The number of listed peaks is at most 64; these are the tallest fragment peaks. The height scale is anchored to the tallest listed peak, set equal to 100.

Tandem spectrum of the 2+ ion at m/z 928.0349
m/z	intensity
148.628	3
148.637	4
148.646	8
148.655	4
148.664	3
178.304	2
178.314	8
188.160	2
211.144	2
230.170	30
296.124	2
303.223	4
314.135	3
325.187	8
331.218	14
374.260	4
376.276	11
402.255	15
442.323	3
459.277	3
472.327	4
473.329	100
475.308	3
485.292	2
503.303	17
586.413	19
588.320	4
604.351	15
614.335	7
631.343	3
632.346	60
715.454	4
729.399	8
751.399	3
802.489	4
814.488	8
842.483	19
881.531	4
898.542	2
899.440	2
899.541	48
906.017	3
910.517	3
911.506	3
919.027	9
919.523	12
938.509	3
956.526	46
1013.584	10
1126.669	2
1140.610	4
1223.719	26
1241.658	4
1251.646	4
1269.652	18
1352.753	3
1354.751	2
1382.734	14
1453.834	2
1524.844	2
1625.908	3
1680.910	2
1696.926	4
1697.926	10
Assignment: [TMT6plex]-TATEPLNPSELPK[TMT6plex]
ID confidence: 99%
Alternative assignments: nothing close
Modifications: a TMT 6/10/11-plex tag on the N-terminus and a TMT 6/10/11-plex tag on K13
Chemical formula: C77[13C]8H141N17[15N]2O26
Mass error: +2.6 ppm
Cleavages seen: 12 of 12
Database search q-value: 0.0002
Peak identities: 376.28: y1, 473.33: y2, 586.41: y3, 715.45: y4, 802.49: y5, 899.54: y6, 1013.58: y7, 1126.67: y8, 1223.72: y9, 1352.75: y10, 1524.84: y12, 331.22: b1, 402.26: b2, 503.30: b3, 632.35: b4, 729.40: b5, 842.48: b6, 956.53: b7, 1140.61: b9, 1269.65: b10, 1382.73: b11, 881.53: y6-H2O, 485.29: b3-H2O, 614.34: b4-H2O, 938.51: b7-H2O, 1251.65: b10-H2O, 303.22: a1, 374.26: a2, 475.31: a3, 604.35: a4, 814.49: a6, 1241.66: a10, 919.03: precursor-H2O 2+, 919.52: precursor-NH3 2+, 211.14: internal PL, 296.12: internal PSE-H2O, 314.14: internal PSE, 325.19: internal PLN, 230.17: cleaved tag

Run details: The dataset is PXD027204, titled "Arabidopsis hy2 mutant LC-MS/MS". In terms of species, the sample is from Arabidopsis thaliana. The study asks how the phytochromobilin synthase gene HY2 takes part in the salt stress response of Arabidopsis. Seedlings of wild type (Col-4) and the hy2 mutant were treated with 200 mM NaCl or water (mock) for 5 h. Proteins were compared by TMT6-labelled quantitative proteomics with peptide pre-fractionation. Sample conditions: strain: Col-4; material: seedlings; genotype: wild type; medium: half-strength Murashige and Skoog, 1% sucrose, agar; fraction: 5. Proteins were subjected to digestion with trypsin. Instrument = Orbitrap Fusion Lumos; fragmentation = HCD.